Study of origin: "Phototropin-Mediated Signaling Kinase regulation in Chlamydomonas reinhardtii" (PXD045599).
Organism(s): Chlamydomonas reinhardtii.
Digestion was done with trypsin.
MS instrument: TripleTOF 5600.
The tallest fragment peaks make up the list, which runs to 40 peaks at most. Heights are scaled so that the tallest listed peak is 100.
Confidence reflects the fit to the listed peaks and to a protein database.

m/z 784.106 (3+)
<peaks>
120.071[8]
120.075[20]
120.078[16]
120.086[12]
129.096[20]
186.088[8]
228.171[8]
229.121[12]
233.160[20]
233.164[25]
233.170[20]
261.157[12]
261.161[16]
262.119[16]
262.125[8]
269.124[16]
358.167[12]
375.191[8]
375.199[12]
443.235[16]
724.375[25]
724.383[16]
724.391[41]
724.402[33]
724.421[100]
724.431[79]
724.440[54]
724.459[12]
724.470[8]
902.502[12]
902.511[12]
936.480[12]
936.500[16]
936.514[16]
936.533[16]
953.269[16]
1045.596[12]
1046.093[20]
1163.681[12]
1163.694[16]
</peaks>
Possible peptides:
1. LFNATAVEDLIVKPDPALGPGGR 90%
Modified residues: none; Chemical formula: C106H172N28O32; Theoretical neutral mass: 2349.2692 Da; Backbone bonds with an ion: 6 of 22; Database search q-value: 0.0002; Protein: Thiamine thiazole synthase, chloroplastic (THI1, A8J9T5); Organism: Chlamydomonas reinhardtii; Stretches of unproven order: L1-F2, A4-T5, A6-K13, P14-D15, P16-L18, G19-R23
Matched peaks:
443.235 y5
724.402 y8
936.480 y10
902.502 y18^2
261.161 b2
375.199 b3
358.167 b3-NH3
233.164 a2
120.078 Imm-F